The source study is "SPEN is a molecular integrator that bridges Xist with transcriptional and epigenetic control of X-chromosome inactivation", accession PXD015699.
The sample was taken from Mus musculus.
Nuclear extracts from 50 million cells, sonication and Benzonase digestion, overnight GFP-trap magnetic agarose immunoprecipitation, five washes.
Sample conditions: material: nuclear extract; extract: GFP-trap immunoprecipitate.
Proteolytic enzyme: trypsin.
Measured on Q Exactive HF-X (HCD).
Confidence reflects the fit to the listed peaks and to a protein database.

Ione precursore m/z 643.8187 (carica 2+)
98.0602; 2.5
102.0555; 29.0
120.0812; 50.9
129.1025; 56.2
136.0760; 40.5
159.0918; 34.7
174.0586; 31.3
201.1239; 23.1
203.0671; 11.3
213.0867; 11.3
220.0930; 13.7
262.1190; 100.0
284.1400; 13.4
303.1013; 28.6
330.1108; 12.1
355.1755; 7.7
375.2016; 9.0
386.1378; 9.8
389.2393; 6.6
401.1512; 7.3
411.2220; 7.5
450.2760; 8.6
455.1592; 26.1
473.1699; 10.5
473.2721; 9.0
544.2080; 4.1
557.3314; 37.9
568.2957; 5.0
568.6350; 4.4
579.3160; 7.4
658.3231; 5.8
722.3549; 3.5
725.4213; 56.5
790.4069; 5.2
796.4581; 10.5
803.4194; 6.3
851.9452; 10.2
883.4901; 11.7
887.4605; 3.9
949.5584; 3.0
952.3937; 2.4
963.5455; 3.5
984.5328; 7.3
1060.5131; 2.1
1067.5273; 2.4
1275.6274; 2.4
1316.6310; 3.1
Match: [Acetyl]-METSAPAPALEK (prob. 0.99)
Modified residues: acetylation on the N-terminus
Elemental formula: C55H91N13O20S
Monoisotopic mass: 1285.6224 Da
Precursor mass error: +0.3 ppm
Explained intensity: 41%
Backbone bonds with an ion: 7 of 11
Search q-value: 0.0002
Order not fixed by the main ion series: P6-A7, P8-A9, L10-K12
Peak annotations: 102.0555 immonium E, 129.1025 y1-H2O, 174.0586 b1, 303.1013 b2, 386.1378 b3-H2O, 389.2393 y3, 411.2220 PALE internal, 473.1699 b4-H2O, 544.2080 b5-H2O, 557.3314 y5, 579.3160 PAPALE internal, 725.4213 y7, 796.4581 y8, 883.4901 y9, 984.5328 y10